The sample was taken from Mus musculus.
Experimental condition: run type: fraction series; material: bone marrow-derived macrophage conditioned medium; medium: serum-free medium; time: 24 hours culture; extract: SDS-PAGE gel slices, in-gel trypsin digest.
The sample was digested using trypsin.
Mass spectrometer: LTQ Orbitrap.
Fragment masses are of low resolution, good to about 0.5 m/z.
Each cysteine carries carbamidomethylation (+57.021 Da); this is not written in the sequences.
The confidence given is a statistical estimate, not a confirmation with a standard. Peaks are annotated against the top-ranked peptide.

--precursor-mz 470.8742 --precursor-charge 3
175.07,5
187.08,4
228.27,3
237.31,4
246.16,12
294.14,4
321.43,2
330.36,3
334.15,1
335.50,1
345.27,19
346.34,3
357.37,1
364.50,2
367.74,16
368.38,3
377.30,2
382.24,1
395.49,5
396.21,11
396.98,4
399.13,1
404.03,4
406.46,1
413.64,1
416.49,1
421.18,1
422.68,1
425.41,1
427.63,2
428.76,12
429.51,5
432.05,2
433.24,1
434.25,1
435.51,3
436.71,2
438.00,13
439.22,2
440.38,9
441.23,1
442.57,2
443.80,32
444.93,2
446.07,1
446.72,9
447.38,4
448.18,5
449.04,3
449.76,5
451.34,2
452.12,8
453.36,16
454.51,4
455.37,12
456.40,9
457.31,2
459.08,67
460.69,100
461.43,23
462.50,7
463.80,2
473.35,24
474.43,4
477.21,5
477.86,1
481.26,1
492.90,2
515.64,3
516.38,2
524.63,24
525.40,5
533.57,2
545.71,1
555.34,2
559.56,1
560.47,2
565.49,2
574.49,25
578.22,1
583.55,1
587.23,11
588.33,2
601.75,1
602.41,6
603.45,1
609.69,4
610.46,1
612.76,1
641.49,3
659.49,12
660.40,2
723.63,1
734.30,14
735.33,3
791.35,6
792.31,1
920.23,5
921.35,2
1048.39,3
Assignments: 187.08 b(2), 237.31 y(4)++, 246.16 y(2), 330.36 y(6)++, 345.27 y(3), 367.74 b(6)-H2O++, 396.21 b(7)-H2O++, 455.37 y(4)-H2O, 460.69 b(8)-H2O++, 473.35 y(4), 474.43 y(4) 13C, 477.21 y(8)++, 555.34 y(9)++, 574.49 b(10)-H2O++, 587.23 b(5)-H2O, 602.41 y(5), 603.45 y(5) 13C, 659.49 y(6), 660.40 y(6) 13C, 734.30 b(6)-H2O, 791.35 b(7)-H2O, 792.31 b(7)-H2O 13C
Rank 1: EGDRM[Oxidation]M[Oxidation]GEQVAR
Probability correct: 99%
Formula: C53H91N19O22S2
Calculated monoisotopic mass: 1409.6027 Da
Precursor error: -1.4 ppm
Backbone bonds with an ion: 8 of 11
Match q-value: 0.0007
From protein: Prostaglandin reductase 1 (Ptgr1, Q91YR9)
Protein positions: 59-70
Taxon: Mus musculus
Residues whose order the peaks leave open: E1-G2, A11-R12